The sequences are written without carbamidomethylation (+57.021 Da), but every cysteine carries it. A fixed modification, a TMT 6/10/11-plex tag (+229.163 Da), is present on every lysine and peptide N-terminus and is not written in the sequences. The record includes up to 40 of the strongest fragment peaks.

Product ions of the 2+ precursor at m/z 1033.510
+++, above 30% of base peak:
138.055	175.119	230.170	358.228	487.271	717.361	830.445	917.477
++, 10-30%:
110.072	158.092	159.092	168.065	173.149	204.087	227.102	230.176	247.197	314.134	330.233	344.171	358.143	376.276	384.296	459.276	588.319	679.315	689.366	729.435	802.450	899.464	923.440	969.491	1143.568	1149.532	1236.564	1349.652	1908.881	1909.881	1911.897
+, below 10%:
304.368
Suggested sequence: QETELSPEMISSGSWR
P(correct): 99%
Monoisotopic mass: 2064.9989 Da | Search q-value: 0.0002 | From protein: Phenylalanine--tRNA ligase alpha subunit (FARSA, Q9Y285) | Residues: 188-203
Peak annotations:
158.092  y1-NH3
159.092  W immonium
175.119  y1
227.102  int(PE)
230.170  tag ion
314.134  int(SPE)
330.233  a1
344.171  y2-NH3
358.143  int(PEM)
358.228  b1
459.276  a2
487.271  b2
588.319  b3
679.315  y6
689.366  a4
717.361  b4
802.450  a5
830.445  b5
899.464  b6-H2O
917.477  b6
923.440  y8
1143.568  b8
1149.532  y10
1236.564  y11
1349.652  y12

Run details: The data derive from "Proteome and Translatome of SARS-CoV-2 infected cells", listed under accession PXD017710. Sample origin: Homo sapiens. Digestion protease: trypsin. Fragmentation was carried out by HCD, with Q Exactive HF as the instrument.